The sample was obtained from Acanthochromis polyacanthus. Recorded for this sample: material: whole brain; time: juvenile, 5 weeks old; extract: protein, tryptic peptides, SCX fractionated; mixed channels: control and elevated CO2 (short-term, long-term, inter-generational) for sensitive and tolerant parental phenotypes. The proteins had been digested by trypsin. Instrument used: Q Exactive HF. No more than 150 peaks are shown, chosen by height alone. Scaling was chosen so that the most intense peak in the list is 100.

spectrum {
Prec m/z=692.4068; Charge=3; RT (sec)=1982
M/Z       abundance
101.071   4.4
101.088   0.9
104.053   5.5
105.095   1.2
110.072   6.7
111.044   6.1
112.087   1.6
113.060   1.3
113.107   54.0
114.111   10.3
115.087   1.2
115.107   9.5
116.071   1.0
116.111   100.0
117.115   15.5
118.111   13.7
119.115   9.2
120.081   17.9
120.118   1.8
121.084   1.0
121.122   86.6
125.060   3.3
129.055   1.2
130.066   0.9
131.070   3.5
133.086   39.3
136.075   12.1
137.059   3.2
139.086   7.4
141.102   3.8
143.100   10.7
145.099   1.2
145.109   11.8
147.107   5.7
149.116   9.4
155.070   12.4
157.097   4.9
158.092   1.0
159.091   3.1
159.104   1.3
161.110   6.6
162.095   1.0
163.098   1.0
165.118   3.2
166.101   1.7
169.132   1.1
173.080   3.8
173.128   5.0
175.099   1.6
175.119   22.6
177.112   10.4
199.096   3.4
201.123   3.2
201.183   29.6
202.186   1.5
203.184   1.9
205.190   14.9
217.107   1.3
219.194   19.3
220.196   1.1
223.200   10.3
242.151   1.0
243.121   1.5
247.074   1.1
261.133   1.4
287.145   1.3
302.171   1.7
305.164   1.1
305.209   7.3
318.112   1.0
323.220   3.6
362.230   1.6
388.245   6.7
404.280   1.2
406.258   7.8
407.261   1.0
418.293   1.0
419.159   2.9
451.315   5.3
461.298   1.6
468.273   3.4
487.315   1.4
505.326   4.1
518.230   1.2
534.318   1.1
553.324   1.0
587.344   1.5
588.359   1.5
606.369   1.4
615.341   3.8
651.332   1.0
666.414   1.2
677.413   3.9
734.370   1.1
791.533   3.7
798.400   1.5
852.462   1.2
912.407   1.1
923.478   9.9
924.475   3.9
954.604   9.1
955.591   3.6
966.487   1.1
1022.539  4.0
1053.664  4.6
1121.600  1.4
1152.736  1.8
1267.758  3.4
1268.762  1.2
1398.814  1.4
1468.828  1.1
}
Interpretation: (+304.21)-TVTAMDVVYALK(+304.21)R
Probability correct: 99%
Alternatives: nothing close
Modified residues: an iTRAQ 8-plex tag on the N-terminus and an iTRAQ 8-plex tag on K12; Molecular formula: C79[13C]14H159N23[15N]2O25S; Error: -4.1 ppm; Share of listed intensity explained: 55%; Cleavages seen: 10 of 12; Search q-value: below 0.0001; Neutral mass: 2074.199 Da
Explained peaks: imm(M) at 104.053 | imm(R-NH3) at 112.087 | tag reporter at 113.107 | tag reporter at 114.111 | tag reporter at 115.107 | tag reporter at 116.111 | tag reporter at 117.115 | tag reporter at 118.111 | tag reporter at 119.115 | tag reporter at 120.118 | tag reporter at 121.122 | imm(Y) at 136.075 | y1-NH3 at 158.092 | y1 at 175.119 | cleaved tag at 305.209 | int AMD at 318.112 | b1 at 406.258 | b1 13C at 407.261 | int TAMD at 419.159 | b2-H2O at 487.315 | b2 at 505.326 | b3-H2O at 588.359 | b3 at 606.369 | b4 at 677.413 | y4 at 791.533 | b6 at 923.478 | b6 13C at 924.475 | y5 at 954.604 | b7 at 1022.539 | y6 at 1053.664 | b8 at 1121.600 | y7 at 1152.736 | y8 at 1267.758 | y8 13C at 1268.762 | y9 at 1398.814